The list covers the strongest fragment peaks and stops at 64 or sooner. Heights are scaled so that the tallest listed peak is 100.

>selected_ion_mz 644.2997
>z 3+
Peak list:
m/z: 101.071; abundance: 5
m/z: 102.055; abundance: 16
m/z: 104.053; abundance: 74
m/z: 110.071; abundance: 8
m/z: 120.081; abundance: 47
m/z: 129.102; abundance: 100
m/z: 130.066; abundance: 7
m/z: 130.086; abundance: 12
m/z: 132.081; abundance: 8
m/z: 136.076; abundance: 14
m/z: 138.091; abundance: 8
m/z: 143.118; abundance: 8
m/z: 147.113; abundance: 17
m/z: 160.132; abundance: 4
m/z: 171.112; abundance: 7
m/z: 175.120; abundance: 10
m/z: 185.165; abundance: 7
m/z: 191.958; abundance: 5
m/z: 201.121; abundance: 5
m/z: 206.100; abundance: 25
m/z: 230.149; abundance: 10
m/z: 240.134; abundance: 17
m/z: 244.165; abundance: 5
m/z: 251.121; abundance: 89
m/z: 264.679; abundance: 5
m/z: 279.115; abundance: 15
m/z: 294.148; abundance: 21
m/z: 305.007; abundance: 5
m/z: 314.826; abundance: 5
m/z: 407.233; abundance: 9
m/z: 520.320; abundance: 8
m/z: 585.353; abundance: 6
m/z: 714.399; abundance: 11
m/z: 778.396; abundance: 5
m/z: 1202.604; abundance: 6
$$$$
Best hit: MFEEKLDEMEELLM[Oxidation]K (fairly high, 90%)
Molecular formula: C83H135N17O29S3 | Monoisotopic mass: 1929.8774 Da | Mass error: -0.1 ppm | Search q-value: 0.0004 | Source protein: Oligopeptidase PepF (pepF, O31605) | Position in protein: 652-666 | Organism: Bacillus subtilis | Observed mass: 1929.877 Da | Stretches of unproven order: M1-F2, E3-L6, D7-E11
Ions assigned:
* 102.06 = imm(E)
* 104.05 = imm(M)
* 120.08 = imm(F)
* 129.10 = y1-H2O
* 130.09 = y1-NH3
* 147.11 = y1
* 230.15 = y2-CH4SO
* 251.12 = a2
* 279.12 = b2
* 294.15 = y2
* 407.23 = y3
* 520.32 = y4
* 714.40 = y6-CH4SO
* 778.40 = b6
* 1202.60 = y10-CH4SO

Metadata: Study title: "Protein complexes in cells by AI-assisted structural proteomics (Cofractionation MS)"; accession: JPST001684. The sample under study is from Bacillus subtilis subsp. subtilis str. 168. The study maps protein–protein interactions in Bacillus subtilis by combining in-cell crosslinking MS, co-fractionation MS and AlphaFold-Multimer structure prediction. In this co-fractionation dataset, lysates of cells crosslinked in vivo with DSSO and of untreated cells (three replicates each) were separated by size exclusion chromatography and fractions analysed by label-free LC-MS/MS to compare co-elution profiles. Conditions of this sample: strain: 168. Digestion was done with trypsin. MS instrument: Q Exactive.